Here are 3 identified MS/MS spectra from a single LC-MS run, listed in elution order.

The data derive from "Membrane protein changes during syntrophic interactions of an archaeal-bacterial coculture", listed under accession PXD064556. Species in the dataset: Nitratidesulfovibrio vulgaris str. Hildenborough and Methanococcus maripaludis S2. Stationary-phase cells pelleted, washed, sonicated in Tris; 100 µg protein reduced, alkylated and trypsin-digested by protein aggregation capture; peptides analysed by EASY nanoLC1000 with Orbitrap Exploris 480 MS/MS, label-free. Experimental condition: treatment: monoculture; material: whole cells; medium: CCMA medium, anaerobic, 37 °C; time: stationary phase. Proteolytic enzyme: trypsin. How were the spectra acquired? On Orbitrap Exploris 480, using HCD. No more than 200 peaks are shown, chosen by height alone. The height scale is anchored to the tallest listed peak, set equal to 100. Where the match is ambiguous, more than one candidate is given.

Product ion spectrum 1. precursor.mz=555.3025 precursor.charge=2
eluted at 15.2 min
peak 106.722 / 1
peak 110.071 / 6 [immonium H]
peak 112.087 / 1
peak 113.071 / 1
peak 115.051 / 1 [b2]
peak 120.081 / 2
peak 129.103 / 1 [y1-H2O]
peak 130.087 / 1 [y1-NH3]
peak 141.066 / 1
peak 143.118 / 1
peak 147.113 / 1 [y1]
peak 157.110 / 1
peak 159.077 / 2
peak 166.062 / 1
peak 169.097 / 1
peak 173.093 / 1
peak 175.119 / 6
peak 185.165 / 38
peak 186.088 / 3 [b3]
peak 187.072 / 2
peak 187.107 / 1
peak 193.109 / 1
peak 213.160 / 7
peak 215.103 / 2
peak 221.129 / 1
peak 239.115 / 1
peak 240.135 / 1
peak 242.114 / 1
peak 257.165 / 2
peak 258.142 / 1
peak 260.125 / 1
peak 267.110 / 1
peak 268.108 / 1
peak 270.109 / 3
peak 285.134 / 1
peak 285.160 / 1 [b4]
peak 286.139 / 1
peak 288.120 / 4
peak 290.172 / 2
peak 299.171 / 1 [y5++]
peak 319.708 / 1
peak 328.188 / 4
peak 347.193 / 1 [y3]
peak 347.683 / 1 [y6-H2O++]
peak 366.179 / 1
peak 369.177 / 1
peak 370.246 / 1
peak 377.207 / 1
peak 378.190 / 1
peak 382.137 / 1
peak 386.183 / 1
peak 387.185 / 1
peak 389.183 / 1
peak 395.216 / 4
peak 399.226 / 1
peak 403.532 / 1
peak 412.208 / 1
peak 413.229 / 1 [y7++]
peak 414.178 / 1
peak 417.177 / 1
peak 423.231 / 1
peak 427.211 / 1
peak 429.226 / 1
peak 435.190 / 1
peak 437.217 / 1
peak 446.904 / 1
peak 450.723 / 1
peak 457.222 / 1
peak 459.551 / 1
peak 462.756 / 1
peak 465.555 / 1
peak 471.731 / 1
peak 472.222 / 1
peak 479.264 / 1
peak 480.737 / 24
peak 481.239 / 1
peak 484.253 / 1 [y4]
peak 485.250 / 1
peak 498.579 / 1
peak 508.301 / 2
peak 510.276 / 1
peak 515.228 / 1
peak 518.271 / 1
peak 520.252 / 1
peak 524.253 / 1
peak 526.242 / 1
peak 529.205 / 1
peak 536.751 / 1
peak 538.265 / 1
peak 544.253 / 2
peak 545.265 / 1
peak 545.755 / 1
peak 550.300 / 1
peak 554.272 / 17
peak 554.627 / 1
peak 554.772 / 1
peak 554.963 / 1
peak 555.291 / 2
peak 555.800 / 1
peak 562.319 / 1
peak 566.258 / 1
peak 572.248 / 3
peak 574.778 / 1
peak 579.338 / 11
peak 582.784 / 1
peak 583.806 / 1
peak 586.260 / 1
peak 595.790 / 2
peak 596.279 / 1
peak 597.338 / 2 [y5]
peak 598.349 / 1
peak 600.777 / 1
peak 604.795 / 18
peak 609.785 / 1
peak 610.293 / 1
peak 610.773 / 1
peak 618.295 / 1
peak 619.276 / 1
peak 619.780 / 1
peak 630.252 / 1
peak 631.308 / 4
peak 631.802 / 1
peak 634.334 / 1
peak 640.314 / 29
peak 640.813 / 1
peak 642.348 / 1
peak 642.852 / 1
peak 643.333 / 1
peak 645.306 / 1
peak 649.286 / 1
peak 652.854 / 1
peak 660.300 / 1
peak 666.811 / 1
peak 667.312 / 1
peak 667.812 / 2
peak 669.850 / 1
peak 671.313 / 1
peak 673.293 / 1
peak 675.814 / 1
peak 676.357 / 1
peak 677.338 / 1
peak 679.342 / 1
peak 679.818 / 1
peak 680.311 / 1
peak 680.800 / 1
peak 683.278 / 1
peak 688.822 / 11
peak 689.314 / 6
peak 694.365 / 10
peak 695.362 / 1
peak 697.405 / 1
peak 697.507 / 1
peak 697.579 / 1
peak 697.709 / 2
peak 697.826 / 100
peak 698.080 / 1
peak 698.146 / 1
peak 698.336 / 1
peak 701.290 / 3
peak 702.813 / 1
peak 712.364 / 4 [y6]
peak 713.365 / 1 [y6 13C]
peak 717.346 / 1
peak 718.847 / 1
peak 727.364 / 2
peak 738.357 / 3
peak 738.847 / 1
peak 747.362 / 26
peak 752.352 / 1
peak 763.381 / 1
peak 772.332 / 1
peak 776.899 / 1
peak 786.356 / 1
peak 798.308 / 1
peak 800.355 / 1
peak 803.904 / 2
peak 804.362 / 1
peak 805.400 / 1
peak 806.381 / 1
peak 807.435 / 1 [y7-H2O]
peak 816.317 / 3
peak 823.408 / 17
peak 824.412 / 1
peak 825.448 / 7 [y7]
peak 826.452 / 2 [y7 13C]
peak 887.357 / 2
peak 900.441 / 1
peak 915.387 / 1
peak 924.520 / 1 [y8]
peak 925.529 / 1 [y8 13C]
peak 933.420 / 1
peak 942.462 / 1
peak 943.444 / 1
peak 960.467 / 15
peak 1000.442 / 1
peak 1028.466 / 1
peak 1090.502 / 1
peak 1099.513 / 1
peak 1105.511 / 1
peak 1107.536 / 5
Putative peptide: GGAVLDIHAEK
Confidence: 0.90
Runners-up: none close
Elemental formula: C48H80N14O16
Species: Methanococcus maripaludis
Order not shown by the fragments: A9-E10

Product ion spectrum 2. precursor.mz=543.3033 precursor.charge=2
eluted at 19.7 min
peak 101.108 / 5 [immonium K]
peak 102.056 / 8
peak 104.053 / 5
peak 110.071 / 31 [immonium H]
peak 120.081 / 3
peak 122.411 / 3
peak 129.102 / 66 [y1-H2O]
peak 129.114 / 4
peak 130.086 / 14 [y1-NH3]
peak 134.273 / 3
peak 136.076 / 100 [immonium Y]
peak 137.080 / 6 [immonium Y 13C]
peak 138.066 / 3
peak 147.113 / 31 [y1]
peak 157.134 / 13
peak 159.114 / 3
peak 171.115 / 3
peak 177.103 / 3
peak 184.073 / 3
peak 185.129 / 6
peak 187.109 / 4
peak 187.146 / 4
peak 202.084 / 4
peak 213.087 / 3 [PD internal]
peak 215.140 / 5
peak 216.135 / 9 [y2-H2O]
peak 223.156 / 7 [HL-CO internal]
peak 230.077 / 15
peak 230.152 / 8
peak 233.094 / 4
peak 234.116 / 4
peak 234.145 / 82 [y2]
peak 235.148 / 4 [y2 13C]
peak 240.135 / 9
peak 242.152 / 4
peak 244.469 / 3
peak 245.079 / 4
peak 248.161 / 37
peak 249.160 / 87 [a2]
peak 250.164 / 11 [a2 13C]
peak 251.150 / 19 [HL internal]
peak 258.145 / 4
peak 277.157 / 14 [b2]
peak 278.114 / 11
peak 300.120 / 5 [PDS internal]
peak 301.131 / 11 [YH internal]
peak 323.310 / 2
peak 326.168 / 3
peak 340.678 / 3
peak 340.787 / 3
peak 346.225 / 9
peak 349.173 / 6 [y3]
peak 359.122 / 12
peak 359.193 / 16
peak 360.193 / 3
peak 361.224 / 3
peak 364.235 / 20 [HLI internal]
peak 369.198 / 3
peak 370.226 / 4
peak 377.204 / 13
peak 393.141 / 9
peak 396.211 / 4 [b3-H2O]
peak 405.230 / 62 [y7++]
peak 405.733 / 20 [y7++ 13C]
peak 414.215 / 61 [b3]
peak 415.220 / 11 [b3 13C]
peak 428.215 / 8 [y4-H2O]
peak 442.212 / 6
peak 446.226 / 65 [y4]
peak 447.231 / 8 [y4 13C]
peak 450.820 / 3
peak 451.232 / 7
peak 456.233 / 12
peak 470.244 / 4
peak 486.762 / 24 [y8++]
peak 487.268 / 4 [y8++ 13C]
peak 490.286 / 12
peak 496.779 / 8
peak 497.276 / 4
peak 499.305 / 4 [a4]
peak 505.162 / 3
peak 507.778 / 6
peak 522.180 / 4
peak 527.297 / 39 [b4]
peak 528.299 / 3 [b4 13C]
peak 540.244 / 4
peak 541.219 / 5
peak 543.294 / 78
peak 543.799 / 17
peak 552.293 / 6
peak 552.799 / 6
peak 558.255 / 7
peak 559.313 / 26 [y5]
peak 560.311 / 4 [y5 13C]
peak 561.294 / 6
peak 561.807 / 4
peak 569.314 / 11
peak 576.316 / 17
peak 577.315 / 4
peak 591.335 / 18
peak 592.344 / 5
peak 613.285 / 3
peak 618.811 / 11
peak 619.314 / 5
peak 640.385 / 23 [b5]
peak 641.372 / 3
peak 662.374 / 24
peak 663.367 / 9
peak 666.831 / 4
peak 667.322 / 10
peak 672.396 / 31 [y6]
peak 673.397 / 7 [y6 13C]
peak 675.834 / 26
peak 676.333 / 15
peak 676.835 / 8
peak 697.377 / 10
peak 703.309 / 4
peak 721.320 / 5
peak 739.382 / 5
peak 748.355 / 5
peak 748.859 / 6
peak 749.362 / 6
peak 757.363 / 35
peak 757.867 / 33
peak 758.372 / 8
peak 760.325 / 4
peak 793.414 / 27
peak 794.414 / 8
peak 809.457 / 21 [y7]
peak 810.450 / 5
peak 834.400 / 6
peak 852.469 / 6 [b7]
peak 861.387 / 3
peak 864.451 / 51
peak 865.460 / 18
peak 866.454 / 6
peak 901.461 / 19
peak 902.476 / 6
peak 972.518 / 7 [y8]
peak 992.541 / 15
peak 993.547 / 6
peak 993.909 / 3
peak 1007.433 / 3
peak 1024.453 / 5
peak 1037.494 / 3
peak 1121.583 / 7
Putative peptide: IYHLIPDSK
Confidence: 0.99
Runners-up: none close
Elemental formula: C51H80N12O14
Species: Methanococcus maripaludis
Order not shown by the fragments: none
Likely interfering peptide: IYNDEKAMATIETK (3+, m/z 542.94): y2 248.161, y3 377.204, y4 490.286, y5 591.335, y6 662.374, y7 793.414, b7 834.400, y8 864.451, y9 992.541, y10 1121.583

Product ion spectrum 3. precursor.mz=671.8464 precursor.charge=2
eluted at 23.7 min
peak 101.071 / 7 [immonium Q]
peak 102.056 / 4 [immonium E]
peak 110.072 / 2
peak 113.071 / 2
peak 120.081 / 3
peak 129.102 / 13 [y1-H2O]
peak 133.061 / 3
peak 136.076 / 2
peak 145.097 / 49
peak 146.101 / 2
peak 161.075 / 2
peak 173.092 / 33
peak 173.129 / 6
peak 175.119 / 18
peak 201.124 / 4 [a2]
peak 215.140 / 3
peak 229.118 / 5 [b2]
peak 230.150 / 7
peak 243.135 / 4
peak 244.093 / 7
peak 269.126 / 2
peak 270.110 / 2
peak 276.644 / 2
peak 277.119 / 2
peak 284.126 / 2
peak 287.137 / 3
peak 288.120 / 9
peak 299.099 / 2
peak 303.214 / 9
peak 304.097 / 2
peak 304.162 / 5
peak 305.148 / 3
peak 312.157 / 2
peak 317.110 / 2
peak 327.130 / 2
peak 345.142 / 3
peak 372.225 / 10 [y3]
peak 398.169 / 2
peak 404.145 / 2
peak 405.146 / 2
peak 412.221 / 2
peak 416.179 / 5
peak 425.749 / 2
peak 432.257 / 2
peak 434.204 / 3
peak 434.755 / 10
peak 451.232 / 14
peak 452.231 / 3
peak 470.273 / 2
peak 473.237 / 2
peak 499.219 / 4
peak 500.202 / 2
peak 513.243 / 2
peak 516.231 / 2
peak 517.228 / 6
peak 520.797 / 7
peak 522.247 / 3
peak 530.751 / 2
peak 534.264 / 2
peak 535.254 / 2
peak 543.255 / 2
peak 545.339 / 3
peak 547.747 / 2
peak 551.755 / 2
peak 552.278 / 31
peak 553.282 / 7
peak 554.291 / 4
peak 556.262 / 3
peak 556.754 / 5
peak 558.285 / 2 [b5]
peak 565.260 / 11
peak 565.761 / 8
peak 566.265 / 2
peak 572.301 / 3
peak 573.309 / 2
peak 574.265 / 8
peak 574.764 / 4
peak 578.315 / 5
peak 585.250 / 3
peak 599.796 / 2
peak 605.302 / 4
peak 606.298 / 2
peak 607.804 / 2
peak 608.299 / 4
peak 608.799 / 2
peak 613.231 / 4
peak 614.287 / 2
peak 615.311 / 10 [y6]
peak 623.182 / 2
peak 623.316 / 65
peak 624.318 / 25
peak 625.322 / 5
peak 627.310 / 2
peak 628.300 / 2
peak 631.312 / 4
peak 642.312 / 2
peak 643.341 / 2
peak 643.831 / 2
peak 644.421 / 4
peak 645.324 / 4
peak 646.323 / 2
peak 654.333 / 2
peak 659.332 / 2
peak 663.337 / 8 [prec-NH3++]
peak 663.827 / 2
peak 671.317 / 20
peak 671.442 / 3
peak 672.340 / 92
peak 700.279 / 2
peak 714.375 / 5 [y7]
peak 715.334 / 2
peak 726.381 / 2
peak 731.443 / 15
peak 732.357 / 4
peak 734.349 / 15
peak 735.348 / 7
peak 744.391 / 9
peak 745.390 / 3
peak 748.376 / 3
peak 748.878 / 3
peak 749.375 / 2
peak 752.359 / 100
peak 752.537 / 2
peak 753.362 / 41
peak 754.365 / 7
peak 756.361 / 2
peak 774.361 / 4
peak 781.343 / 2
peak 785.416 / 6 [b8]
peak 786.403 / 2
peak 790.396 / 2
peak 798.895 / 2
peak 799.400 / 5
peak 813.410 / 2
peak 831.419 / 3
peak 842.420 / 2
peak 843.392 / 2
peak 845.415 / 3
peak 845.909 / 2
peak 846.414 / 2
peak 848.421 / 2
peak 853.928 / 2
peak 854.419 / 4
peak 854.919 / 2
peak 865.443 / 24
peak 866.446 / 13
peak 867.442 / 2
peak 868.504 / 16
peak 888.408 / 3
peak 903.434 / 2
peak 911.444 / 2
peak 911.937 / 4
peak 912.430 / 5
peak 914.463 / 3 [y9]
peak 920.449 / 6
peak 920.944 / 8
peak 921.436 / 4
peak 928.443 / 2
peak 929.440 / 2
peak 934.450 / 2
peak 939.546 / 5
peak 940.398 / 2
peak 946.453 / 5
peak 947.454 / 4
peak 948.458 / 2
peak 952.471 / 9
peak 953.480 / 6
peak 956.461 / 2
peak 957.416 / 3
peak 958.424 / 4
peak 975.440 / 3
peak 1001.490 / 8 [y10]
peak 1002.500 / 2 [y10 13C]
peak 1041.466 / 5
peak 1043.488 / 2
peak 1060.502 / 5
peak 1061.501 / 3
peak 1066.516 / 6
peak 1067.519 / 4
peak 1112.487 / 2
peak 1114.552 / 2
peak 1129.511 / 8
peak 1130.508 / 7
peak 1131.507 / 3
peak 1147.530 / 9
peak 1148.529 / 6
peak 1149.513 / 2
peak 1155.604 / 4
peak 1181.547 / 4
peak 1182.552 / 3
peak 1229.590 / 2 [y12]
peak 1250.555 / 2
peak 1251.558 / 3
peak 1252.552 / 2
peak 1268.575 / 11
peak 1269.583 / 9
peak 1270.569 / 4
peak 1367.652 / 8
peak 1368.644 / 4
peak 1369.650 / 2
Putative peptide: IDISEAVGADPQK
Confidence: 0.90
Runners-up: none close
Elemental formula: C57H95N15O22
Species: Methanococcus maripaludis
Order not shown by the fragments: A9-D10, P11-K13
Likely interfering peptide: TADQTKVSDNSLEATFER (3+, m/z 671.33): b2 173.092, y1 175.119, b3 288.120, y2 304.162, b4 416.179, y3 451.232, b5 517.228, y4 552.278, y5 623.316, b6 645.324, b7 744.391, y6 752.359, b8 831.419, y7 865.443, b9 946.453, y8 952.471, y9 1066.516, b11 1147.530, y10 1181.547, y11 1268.575, y12 1367.652